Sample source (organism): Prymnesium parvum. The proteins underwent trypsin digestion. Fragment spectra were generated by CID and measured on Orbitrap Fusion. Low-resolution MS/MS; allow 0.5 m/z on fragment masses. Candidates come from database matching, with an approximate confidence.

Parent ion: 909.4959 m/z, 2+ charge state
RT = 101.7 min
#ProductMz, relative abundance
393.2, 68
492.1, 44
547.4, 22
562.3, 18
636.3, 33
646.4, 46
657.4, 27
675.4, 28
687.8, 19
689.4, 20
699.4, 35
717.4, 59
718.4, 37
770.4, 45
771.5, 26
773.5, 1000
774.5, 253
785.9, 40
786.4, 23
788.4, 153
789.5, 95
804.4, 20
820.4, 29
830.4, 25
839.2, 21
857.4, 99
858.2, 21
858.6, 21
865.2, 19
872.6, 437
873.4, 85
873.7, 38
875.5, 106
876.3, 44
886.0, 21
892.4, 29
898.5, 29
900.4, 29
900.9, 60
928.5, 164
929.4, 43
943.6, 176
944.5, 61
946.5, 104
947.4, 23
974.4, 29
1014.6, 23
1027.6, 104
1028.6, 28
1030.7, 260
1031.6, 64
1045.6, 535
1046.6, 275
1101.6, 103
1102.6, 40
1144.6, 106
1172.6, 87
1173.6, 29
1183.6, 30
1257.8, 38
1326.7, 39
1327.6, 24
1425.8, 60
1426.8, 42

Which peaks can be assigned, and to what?
| m/z | ion |
|---|---|
| 773.5 | y7 |
| 1045.6 | b12 |
| 872.6 | y8 |
| 1046.6 | b12 13C |
| 1030.7 | y10 |
| 774.5 | y7 13C |
| 943.6 | y9 |
| 928.5 | b11-H2O |
| 788.4 | b9 |
| 875.5 | b10 |
| 946.5 | b11 |
| 1027.6 | b12-H2O |
| 1101.6 | y11 |
| 857.4 | b10-H2O |
| 789.5 | b9 13C |
| 1172.6 | y12 |
| 873.4 | y8 13C |
| 393.2 | y3 |
| 1031.6 | y10 13C |
| 944.5 | y9 13C |
| 1425.8 | b16 |
| 717.4 | b8 |
| 646.4 | b7 |
| 770.4 | b9-H2O |
| 876.3 | b10 13C |
| 929.4 | b11-H2O 13C |
| 1426.8 | b16 13C |
| 1102.6 | y11 13C |
| 1326.7 | b15 |
| 699.4 | b8-H2O |
| 1173.6 | y12 13C |
| 1028.6 | b12-H2O 13C |
| 771.5 | b9-H2O 13C |
| 1327.6 | b15 13C |
| 947.4 | b11 13C |
| 547.4 | b6 |
| 689.4 | a8 |

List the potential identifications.
FAVASAVAASAVPALVM(ox)AR
Reliability: 99%

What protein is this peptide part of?
Large ribosomal subunit protein uL4 C-terminal domain-containing protein (AB1Y20_014226, A0AB34IED7), residues 119 to 137.